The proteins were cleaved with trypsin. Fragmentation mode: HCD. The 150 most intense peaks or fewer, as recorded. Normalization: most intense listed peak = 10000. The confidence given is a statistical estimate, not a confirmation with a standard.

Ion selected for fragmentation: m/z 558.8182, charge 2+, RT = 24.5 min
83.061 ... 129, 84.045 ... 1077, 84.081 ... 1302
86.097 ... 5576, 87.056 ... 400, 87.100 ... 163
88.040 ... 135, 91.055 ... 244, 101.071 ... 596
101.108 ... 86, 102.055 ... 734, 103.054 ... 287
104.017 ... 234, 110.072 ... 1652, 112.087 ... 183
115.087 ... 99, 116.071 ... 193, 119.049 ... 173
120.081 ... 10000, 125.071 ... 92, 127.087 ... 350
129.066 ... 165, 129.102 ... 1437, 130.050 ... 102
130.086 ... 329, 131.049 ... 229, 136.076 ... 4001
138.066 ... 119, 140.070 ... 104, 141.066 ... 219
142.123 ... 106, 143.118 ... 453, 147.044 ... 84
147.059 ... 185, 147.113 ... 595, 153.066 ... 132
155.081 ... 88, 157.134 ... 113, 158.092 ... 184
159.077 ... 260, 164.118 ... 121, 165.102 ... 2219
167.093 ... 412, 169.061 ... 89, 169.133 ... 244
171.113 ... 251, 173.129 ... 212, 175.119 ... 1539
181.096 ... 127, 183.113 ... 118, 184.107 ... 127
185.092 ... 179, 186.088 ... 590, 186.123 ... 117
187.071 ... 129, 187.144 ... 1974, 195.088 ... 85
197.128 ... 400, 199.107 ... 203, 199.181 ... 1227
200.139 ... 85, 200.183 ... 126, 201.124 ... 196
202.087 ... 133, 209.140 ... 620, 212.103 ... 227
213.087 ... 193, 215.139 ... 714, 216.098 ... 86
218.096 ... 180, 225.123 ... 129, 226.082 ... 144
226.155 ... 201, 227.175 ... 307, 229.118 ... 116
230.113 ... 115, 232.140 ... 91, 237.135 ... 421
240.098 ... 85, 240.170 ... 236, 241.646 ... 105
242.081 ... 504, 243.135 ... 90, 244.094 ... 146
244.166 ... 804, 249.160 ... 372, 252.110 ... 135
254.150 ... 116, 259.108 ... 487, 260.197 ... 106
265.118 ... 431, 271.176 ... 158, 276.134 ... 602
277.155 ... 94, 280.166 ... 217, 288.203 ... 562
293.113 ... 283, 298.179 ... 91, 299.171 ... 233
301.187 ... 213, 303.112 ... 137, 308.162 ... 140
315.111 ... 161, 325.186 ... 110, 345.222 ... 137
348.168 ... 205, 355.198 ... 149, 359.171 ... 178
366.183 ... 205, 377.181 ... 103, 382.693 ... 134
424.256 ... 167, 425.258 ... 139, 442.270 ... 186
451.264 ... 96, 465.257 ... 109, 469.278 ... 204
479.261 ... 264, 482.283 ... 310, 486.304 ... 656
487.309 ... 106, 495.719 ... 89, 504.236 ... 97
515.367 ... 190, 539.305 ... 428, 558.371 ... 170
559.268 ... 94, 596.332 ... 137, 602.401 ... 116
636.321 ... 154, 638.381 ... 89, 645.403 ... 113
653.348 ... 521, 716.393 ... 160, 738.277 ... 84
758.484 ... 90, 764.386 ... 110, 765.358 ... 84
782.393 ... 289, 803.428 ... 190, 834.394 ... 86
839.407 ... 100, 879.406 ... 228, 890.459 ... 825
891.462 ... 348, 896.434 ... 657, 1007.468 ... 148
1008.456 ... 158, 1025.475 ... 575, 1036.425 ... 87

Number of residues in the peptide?
A total of 10 residues.

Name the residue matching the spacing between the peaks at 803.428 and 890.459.
The peaks are 87.031 apart, matching serine (S) with residue mass 87.032.

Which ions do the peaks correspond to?
175.12 [y1 +R] | 288.20 [y2 +L] | 486.30 [y4 +PT] | 716.39 [y6 +TE] | 803.43 [y7 +S] | 890.46 [y8 +S] | 227.18 [b2 +LL] | 158.09 [y1-NH3] | 271.18 [y2-NH3] | 469.28 [y4-NH3] | 299.17 [y5-H2O²⁺] | 199.18 [a2] | 84.05 [Imm-E-H2O] | 86.10 [Imm-L/I] | 102.06 [Imm-E] | 112.09 [Imm-R-NH3] | 87.10 [Imm-L/I iso1] | 200.18 [a2 iso1] | 487.31 [y4 iso1] | 891.46 [y8 iso1]

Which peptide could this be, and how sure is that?
1. LLSSTEPTLR (prob. 0.98)

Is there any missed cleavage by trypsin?
No site was missed.

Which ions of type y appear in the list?
y1, y2, y4, y6, y7 and y8.

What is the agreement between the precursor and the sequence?
Taking 558.8166 as the calculated m/z, the error equals +2.9 ppm.

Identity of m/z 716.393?
That peak, m/z 716.393, is y6: the last 6 residues (TEPTLR), charge 1+.